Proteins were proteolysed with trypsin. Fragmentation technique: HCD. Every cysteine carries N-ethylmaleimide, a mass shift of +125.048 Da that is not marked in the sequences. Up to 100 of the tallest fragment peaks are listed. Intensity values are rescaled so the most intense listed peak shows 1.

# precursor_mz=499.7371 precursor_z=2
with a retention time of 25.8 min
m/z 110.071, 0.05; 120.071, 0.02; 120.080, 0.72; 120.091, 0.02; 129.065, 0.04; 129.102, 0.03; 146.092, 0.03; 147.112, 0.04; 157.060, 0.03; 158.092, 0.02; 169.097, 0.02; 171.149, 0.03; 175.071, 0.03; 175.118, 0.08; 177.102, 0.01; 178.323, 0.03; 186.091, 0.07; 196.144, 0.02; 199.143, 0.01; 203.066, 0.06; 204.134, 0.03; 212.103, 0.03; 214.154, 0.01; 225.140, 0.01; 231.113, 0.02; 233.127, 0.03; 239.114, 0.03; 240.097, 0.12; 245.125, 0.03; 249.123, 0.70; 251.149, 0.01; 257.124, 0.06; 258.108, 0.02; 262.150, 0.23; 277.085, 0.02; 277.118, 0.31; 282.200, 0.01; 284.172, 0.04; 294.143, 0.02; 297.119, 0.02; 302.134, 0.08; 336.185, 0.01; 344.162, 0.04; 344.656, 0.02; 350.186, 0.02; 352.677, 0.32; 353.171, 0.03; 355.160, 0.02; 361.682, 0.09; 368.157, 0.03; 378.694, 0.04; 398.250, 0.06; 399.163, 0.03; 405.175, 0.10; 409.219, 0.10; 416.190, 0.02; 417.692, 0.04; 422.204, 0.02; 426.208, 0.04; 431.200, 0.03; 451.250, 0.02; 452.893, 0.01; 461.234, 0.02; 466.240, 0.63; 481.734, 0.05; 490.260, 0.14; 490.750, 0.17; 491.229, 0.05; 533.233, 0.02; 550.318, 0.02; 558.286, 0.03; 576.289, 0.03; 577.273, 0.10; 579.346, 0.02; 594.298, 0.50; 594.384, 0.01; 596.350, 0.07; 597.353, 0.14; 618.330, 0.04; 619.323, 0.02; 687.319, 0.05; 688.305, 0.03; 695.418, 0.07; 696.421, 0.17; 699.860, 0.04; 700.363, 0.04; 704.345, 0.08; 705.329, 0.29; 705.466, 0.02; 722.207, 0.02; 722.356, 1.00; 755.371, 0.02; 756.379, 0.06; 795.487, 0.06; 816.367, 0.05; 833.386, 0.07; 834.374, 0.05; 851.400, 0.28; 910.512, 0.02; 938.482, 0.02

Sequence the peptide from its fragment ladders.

Since the precursor at m/z 499.7371 has charge 2+, its neutral mass is 997.460 Da.

y ladder as read from the C-terminus, with water plus a proton (19.018) as the base:
y1 175.118: +156.100 = R
y2 262.150: +87.032 = S
y3 409.219: +147.069 = F
y4 466.240: +57.021 = G
y5 594.298: +128.058 = Q
y6 722.356: +128.058 = Q
y7 851.400: +129.044 = E
Delta mass, final y ion to intact peptide (MH+): 147.07 = F

With a proton (1.007) as the starting point, the b ladder from the N-terminus reads:
b2 277.118: +276.111 = tentatively E + F, order unknown
b3 405.175: +128.057 = Q
b4 533.233: +128.058 = Q

The match is FEQQGFSR (calculated mass 997.462 Da).

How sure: very strong
Labelled peaks:
  175.118 y1
  262.150 y2
  409.219 y3
  466.240 y4
  594.298 y5
  722.356 y6
  361.682 y6++
  851.400 y7
  426.208 y7++
  277.118 b2
  405.175 b3
  533.233 b4
  158.092 y1-NH3
  245.125 y2-NH3
  576.289 y5-H2O
  577.273 y5-NH3
  704.345 y6-H2O
  705.329 y6-NH3
  352.677 y6-H2O++
  353.171 y6-NH3++
  833.386 y7-H2O
  834.374 y7-NH3
  417.692 y7-NH3++
  249.123 a2
  240.097 internal-EQ-H2O
  257.124 internal-QQ
  258.108 internal-EQ
  120.080 imm F